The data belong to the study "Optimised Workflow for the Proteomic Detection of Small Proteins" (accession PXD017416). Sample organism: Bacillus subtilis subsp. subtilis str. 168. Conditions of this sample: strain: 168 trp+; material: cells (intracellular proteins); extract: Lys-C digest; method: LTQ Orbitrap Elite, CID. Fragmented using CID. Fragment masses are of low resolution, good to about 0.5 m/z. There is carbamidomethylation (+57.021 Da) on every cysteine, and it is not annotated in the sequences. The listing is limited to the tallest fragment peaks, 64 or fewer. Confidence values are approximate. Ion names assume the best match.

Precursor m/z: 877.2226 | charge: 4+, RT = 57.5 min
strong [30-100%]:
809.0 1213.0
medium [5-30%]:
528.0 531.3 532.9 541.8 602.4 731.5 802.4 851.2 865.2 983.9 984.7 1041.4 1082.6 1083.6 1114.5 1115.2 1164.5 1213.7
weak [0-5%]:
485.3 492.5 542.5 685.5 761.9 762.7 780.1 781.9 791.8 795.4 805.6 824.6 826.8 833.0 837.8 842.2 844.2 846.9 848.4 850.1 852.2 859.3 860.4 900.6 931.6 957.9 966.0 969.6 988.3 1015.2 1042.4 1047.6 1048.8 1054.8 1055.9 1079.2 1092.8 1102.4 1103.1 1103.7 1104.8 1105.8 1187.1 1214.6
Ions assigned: 860.4 -> y8, 983.9 -> y18(2+), 1213.0 -> y22(2+), 809.0 -> y22(3+), 685.5 -> b7, 1082.6 -> b11, 541.8 -> b11(2+), 1083.6 -> b11 13C
Top hit: ISGVRTAPSNVPVFNPAFDITPHDLISGIITEK
Match confidence: high
PTMs: none; Monoisotopic mass: 3504.8617 Da; Bonds covered: 4 of 32; Protein match: Methylthioribose-1-phosphate isomerase (mtnA, O31662); Order not fixed by the main ion series: I1-A7, P8-V11, P12-N15, P16-L25, I26-K33